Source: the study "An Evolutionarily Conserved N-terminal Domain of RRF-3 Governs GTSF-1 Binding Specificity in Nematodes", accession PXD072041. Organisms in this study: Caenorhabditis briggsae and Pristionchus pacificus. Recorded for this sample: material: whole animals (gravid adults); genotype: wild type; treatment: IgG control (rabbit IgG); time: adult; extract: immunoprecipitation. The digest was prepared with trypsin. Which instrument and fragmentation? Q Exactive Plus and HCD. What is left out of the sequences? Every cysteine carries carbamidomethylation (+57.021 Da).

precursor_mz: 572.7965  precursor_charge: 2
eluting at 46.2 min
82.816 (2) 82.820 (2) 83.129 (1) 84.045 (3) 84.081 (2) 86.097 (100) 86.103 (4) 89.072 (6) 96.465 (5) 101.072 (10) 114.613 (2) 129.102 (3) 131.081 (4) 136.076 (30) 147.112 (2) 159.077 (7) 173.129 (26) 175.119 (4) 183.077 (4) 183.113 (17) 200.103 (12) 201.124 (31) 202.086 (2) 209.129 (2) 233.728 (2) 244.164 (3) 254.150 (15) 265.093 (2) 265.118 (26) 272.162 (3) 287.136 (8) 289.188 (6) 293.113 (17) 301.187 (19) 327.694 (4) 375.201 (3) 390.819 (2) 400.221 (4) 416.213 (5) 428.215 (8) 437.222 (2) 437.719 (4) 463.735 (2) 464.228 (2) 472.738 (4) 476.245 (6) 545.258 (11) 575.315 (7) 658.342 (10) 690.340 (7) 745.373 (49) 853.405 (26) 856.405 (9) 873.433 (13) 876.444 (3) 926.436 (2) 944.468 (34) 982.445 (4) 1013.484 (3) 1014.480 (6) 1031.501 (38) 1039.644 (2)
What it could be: {"ISAQSIEDGPK": "almost certain, 99%"}
Formula: C48H81N13O19
Mass error: +1.1 ppm
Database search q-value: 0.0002
Protein match: Staphylococcal nuclease domain-containing protein 1 (WBGene00092442, A0A2A6B5U6)
Location: 1223-1233
Species: Pristionchus pacificus
Residues whose order the peaks leave open: none
Assignments:
147.11	y1
244.16	y2
301.19	y3
416.21	y4
545.26	y5
658.34	y6
745.37	y7
873.43	y8
437.22	y8²⁺
944.47	y9
472.74	y9²⁺
1031.50	y10
201.12	b2
272.16	b3
400.22	b4
129.10	y1-H2O
856.41	y8-NH3
428.22	y8-H2O²⁺
463.74	y9-H2O²⁺
464.23	y9-NH3²⁺
1013.48	y10-H2O
1014.48	y10-NH3
183.11	b2-H2O
254.15	b3-H2O
173.13	a2
131.08	SA-CO internal
159.08	SA internal
200.10	AQ internal
287.14	SAQ internal
84.05	imm E-H2O
84.08	imm K-NH3
86.10	imm L/I
101.07	imm Q
Another precursor seems to contribute: YEYDVTEAR [z=2] - y1 175.12, b2 293.11, y3 375.20, y4 476.25, y5 575.32, y6 690.34, y7 853.41, y8 982.45